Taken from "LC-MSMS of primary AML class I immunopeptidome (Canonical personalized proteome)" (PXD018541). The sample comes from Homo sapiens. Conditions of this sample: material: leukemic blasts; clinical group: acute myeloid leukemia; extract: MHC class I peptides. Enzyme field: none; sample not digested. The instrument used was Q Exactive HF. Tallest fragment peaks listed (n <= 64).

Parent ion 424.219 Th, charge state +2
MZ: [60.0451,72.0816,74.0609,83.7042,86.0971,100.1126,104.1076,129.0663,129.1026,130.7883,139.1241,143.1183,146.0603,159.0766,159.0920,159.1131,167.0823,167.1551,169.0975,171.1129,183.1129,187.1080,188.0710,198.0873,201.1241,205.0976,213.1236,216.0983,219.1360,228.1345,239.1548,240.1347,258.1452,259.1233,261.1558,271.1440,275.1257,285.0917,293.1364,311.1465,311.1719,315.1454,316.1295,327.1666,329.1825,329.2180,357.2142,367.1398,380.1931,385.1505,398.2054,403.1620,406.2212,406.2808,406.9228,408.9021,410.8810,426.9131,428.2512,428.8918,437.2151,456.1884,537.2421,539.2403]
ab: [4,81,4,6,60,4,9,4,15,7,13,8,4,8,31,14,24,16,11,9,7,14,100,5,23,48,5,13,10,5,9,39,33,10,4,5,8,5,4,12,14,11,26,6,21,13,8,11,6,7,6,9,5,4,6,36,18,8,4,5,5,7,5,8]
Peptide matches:
- VSAVASQW, probability 0.99
Matched intensity: 39% | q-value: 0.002
Peak assignments: 60.0451 -> immonium S, 72.0816 -> immonium V, 159.0920 -> immonium W, 159.1131 -> a2, 169.0975 -> b2-H2O, 187.1080 -> b2, 205.0976 -> y1, 240.1347 -> b3-H2O, 258.1452 -> b3, 315.1454 -> y2-H2O, 316.1295 -> y2-NH3, 329.1825 -> internal-SAVA, 329.2180 -> a4, 357.2142 -> b4, 403.1620 -> y3-NH3, 428.2512 -> b5